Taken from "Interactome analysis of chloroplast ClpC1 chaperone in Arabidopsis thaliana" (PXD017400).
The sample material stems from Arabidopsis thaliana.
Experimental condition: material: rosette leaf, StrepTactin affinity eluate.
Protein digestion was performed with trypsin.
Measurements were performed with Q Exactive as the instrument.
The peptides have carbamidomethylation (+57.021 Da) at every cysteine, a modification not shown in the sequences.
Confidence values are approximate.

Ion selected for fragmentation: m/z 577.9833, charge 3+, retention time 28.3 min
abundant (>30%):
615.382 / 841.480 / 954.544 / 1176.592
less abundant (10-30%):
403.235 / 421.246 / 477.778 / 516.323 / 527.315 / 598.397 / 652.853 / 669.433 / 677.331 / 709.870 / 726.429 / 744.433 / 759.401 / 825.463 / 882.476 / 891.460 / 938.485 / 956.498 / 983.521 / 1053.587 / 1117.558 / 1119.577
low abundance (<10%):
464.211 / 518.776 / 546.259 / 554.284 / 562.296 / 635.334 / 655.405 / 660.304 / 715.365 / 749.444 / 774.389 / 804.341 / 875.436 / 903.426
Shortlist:
* TLVNKGYDPEVIDIR	99%
Molecular formula: C77H126N20O25
Calculated mass: 1730.9203 Da
Explained intensity: 58%
Backbone bonds with an ion: 11 of 14
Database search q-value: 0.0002
Order not fixed by the main ion series: T1-L2, D13-R15
Assigned peaks: 403.235 [y3], 516.323 [y4], 615.382 [y5], 744.433 [y6], 841.480 [y7], 421.246 [y7^2], 956.498 [y8], 1119.577 [y9], 1176.592 [y10], 652.853 [y11^2], 709.870 [y12^2], 759.401 [y13^2], 891.460 [b8], 1117.558 [b10], 726.429 [y6-18], 938.485 [y8-18], 554.284 [int(PEVID)]